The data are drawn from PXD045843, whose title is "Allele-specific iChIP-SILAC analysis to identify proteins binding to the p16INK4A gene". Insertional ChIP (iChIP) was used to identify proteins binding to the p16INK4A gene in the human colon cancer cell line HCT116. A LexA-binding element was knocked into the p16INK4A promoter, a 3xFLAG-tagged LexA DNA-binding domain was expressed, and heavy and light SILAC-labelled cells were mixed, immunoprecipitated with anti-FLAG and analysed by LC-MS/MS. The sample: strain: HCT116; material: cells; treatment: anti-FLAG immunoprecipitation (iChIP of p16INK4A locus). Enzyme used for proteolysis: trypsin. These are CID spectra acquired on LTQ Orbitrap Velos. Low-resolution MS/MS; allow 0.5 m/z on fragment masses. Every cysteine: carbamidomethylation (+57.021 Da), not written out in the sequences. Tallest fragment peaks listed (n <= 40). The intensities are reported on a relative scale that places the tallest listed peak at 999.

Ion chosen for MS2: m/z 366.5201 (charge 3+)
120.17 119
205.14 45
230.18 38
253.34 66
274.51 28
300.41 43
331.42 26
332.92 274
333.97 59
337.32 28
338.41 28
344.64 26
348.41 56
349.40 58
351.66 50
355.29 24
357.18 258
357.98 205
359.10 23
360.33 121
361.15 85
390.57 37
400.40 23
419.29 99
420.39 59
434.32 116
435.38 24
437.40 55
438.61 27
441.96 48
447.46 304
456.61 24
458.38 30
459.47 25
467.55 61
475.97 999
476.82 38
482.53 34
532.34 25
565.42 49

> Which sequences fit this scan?
FGNDVQHFK[Label:13C(6)] 99%

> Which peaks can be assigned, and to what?
300.41 is y_2+, 437.40 is y_3+, 565.42 is y_4+, 332.92 is y_5++, 447.46 is y_7++, 475.97 is y_8++, 205.14 is b_2+, 434.32 is b_4+, 419.29 is y_3-H2O+, 120.17 is imm. F, 435.38 is b_4+ isotope

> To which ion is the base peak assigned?
The ion observed at m/z 475.97 is y_8++. It represents the last 8 residues (GNDVQHFK), charge 2+.

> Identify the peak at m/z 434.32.
The peak at m/z 434.32 comes from b_4+, that is, the first 4 residues (FGND), charge 1+.